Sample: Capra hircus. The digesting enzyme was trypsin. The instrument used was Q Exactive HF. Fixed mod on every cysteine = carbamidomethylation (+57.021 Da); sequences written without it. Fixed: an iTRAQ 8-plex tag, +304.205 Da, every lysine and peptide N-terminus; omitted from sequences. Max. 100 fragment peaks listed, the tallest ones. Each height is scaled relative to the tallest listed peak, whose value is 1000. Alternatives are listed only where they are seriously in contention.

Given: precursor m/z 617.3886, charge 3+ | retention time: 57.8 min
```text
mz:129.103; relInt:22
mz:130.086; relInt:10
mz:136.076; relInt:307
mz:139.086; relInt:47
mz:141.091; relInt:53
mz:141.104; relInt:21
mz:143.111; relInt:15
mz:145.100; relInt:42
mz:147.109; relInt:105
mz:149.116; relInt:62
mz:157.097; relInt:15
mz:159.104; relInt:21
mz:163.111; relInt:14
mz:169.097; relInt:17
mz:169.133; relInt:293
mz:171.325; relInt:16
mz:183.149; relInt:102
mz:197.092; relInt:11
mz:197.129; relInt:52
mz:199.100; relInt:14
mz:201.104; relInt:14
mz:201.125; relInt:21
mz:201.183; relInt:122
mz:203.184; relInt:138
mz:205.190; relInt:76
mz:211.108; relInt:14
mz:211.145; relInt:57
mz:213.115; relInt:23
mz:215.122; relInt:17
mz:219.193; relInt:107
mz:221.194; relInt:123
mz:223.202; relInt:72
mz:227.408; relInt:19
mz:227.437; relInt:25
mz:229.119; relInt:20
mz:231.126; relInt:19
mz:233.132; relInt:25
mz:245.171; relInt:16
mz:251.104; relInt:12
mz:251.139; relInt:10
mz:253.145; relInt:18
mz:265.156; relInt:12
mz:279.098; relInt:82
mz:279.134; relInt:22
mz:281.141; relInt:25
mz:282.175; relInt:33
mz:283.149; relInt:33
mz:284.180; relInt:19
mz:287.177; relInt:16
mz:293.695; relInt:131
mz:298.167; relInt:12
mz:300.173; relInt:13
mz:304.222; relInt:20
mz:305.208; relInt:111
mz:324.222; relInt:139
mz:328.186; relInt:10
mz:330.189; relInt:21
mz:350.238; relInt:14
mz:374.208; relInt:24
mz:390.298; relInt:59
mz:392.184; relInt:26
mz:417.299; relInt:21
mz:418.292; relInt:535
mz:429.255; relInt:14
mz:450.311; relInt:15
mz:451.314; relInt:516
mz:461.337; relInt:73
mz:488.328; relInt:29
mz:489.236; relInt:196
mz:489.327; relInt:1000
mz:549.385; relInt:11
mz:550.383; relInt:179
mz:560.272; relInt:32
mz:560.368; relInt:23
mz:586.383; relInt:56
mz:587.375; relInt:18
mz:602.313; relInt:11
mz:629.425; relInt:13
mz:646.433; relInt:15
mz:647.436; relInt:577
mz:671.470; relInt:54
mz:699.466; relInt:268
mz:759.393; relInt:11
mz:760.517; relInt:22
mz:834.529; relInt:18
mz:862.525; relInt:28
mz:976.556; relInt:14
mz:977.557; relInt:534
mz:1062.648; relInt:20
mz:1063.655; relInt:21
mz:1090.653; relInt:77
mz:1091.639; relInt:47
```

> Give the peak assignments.
Y immonium 136.076 | int AP 169.097 | int PV-CO 169.133 | int PV 197.129 | int YD 279.098 | whole tag 305.208 | y3(2+) 324.222 | int PIY 374.208 | a1 390.298 | b1 418.292 | y1 451.314 | a2 461.337 | b2 489.327 | y2 550.383 | b3 586.383 | int PIYDL 602.313 | y3-H2O 629.425 | y3 647.436 | a4 671.470 | b4 699.466 | y4 760.517 | a5 834.529 | b5 862.525 | b6 977.557

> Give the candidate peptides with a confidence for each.
LAPIYDLIPVK [0.99]

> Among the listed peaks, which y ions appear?
y1, y2, y3 and y4.

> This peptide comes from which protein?
Complement component C9 (C9, A0A452ENB6), residues 478 to 488 (other genes whose proteins hold it: 1).

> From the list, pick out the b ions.
b1, b2, b3, b4, b5 and b6.